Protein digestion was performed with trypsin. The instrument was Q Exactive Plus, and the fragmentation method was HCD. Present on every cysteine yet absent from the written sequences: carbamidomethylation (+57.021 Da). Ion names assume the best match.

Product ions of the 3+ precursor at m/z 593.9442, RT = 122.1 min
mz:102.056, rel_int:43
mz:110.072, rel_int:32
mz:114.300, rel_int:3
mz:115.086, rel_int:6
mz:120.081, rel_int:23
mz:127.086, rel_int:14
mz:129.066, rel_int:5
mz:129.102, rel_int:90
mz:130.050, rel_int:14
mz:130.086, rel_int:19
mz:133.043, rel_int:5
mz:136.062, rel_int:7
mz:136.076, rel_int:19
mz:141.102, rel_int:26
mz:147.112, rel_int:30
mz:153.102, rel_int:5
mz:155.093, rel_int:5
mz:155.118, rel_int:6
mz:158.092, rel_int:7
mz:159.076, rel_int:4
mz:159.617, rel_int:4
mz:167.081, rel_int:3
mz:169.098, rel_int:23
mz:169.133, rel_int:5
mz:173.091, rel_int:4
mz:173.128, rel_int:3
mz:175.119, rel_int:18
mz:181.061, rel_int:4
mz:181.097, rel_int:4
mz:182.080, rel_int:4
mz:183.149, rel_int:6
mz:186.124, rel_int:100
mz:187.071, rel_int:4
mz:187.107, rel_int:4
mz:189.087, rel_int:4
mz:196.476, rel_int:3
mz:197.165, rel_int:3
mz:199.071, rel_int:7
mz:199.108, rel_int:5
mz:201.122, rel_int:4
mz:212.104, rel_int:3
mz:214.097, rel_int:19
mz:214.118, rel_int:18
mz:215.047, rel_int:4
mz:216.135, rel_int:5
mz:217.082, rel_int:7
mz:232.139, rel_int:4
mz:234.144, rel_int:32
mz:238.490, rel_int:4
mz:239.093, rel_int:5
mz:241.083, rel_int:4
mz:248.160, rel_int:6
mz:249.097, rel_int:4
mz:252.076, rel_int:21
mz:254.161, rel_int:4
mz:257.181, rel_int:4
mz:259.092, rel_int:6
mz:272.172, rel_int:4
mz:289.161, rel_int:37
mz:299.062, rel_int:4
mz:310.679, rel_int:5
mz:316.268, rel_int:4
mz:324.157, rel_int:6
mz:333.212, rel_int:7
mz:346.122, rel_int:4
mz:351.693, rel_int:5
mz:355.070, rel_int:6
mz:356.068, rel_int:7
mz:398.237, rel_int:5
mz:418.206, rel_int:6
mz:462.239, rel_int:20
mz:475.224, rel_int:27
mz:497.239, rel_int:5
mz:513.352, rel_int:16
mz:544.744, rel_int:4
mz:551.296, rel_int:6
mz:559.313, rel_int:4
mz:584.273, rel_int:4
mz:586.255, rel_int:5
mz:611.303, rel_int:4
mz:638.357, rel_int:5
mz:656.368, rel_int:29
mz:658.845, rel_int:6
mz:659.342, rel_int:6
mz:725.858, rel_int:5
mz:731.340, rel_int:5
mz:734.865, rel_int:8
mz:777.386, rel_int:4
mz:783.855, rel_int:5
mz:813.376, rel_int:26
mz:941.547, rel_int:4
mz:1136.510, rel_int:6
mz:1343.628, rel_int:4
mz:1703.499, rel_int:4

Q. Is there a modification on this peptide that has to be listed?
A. Yes. To be listed: phosphorylation on T9.

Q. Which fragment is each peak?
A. y1 at 147.112 | y2 at 234.144 | y3 at 333.212 | y5 at 559.313 | y6 at 656.368 | y8^2 at 497.239 | y10^2 at 611.303 | y13^2 at 783.855 | b2 at 214.118 | y1-H2O at 129.102 | y1-NH3 at 130.086 | y2-H2O at 216.135 | y6-H2O at 638.357 | y12-H2O^2 at 731.340 | y13-H3PO4^2 at 734.865 | a2 at 186.124 | PPE internal at 324.157 | SEE internal at 346.122 | Imm-E at 102.056

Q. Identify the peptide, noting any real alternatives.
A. NVSEELDRT(+79.97)PPEVSK
How sure: 95%

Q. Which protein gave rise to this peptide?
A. Splicing factor 3B subunit 3 (SF3B3, Q15393), residues 1192 to 1206.

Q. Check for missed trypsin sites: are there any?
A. The number of missed sites is 1: after R8.